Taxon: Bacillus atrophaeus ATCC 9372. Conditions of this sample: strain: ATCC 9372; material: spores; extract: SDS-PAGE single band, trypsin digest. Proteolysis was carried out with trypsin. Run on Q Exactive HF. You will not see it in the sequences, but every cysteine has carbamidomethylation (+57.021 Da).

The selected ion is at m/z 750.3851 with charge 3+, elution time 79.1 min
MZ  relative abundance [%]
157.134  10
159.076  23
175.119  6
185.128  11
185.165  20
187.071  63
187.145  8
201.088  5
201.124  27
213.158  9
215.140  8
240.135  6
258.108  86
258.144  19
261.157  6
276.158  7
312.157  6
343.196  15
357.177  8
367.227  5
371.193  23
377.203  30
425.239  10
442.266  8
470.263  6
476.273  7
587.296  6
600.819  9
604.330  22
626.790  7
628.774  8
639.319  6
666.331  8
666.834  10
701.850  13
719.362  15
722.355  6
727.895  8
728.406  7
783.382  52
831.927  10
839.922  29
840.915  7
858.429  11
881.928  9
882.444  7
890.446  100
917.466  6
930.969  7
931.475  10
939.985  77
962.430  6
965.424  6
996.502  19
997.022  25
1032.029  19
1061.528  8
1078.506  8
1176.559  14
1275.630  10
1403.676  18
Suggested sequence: GEALVTLYANRENVDQVTEK (prob. 99%)
Formula: C96H157N27O35
Calculated monoisotopic mass: 2248.1335 Da
Error: -0.0 ppm
Explained intensity: 73%
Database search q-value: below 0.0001
Protein match: Pyrimidine-nucleoside phosphorylase (BATR1942_17740, A0ABM5M2R0)
Observed mass: 2248.133 Da
Stretches of unproven order: G1-E2, N10-V14, E19-K20
Matched peaks: 890.446 (y(15)++), 258.108 (b(3)), 939.985 (y(16)++), 187.071 (b(2)), 783.382 (y(13)++), 377.203 (y(3)), 839.922 (y(14)++), 201.124 (VT internal), 371.193 (b(4)), 159.076 (a(2)), 604.330 (y(5)), 185.165 (LV-CO internal), 258.144 (y(2)-H2O), 343.196 (a(4)), 719.362 (y(6)), 701.850 (y(12)++), 185.128 (AL internal), 666.834 (y(11)++ M+1), 931.475 (y(16)-NH3++), 157.134 (AL-CO internal), 213.158 (LV internal), 881.928 (y(15)-NH3++), 666.331 (y(11)++), 187.145 (TL-CO internal), 442.266 (a(5)), 215.140 (TL internal), 476.273 (y(4)), 276.158 (y(2)), 930.969 (y(16)-H2O++), 470.263 (b(5)), 201.088 (EA internal)